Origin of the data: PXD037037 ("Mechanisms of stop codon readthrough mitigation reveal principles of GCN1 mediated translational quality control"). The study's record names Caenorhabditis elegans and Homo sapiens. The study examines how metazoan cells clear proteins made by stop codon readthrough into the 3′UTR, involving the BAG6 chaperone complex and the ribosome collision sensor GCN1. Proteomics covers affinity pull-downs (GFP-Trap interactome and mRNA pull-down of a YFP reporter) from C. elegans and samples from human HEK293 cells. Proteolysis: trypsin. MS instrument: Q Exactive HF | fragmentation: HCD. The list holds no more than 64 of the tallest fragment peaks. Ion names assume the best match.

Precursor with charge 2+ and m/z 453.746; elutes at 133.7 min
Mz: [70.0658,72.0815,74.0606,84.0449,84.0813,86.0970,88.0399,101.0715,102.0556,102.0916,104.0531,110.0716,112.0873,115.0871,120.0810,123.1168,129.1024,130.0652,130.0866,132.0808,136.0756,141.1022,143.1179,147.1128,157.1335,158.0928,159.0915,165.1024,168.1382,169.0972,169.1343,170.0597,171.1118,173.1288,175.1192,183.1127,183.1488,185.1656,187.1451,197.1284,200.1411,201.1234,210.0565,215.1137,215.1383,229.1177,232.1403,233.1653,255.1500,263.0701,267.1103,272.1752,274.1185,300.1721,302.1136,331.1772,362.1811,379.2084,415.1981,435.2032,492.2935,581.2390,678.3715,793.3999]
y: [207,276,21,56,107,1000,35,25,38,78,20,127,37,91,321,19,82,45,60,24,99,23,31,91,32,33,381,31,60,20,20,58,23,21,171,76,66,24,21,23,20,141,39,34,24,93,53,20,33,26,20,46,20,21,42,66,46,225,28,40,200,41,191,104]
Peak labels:
175.12 y1
232.14 y2
379.21 y3
492.29 y4
678.37 y5
793.40 y6
229.12 b2
415.20 b3
158.09 y1-NH3
215.11 y2-NH3
362.18 y3-NH3
331.18 y5-NH3^2+
201.12 a2
272.18 int(WL-CO)
274.12 int(DW-CO)
300.17 int(WL)
302.11 int(DW)
86.10 imm. L/I
88.04 imm. D
112.09 imm. R-NH3
120.08 imm. F
159.09 imm. W
Interpretation: LDWLFGR
ID confidence: 99%
Not ruled out: -
Formula: C44H63N11O10
Theoretical neutral mass: 905.4759 Da
Share of listed intensity explained: 59%
Measured neutral mass: 905.477 Da
Order taken from the database: none